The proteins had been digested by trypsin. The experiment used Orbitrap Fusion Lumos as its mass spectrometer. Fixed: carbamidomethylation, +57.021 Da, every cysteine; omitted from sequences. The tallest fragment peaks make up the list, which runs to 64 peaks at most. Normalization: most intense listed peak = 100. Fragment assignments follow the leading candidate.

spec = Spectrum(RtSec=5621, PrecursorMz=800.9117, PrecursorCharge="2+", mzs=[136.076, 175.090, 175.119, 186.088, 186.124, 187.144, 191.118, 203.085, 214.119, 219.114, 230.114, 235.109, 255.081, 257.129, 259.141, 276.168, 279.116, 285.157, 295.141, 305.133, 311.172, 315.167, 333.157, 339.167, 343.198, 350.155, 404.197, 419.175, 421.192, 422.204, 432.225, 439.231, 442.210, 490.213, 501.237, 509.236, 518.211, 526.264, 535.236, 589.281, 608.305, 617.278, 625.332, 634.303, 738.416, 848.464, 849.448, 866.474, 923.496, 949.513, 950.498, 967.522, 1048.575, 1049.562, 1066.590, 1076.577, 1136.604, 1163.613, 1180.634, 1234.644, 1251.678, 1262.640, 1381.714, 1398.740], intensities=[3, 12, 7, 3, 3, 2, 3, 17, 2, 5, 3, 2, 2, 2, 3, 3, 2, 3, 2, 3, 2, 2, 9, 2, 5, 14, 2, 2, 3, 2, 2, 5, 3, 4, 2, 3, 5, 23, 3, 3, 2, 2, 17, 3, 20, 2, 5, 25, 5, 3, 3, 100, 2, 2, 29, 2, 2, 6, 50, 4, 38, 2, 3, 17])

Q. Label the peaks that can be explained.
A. y1 +R 175.119, y2 +T 276.168, y3 +Y 439.231, y4 +S 526.264, y5 +V 625.332, y6 +L 738.416, y7 +Q 866.474, y8 +T 967.522, y9 +V 1066.590, y10 +N 1180.634, y11 +A 1251.678, y12 +F 1398.740, b2 +AM 203.085, b3 +F 350.155, b4 +A 421.192, b5 +N 535.236, b6 +V 634.303, y2-NH3 259.141, y3-NH3 422.204, y4-NH3 509.236, y5-NH3 608.305, y7-H2O 848.464, y7-NH3 849.448, y8-H2O 949.513, y8-NH3 950.498, y9-H2O 1048.575, y9-NH3 1049.562, y10-NH3 1163.613, y11-NH3 1234.644, y12-NH3 1381.714, b5-NH3 518.211, b6-NH3 617.278, a2 175.090, AN internal 186.088, NV-CO internal 186.124, FA-CO internal 191.118, NV internal 214.119, FA internal 219.114, TQ internal 230.114, MF internal 279.116, ANV internal 285.157, NVT internal 315.167, FAN internal 333.157, TQL internal 343.198, FANV internal 432.225, imm Y 136.076

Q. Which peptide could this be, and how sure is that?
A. AMFANVTQLVSYTR
P(correct): 0.99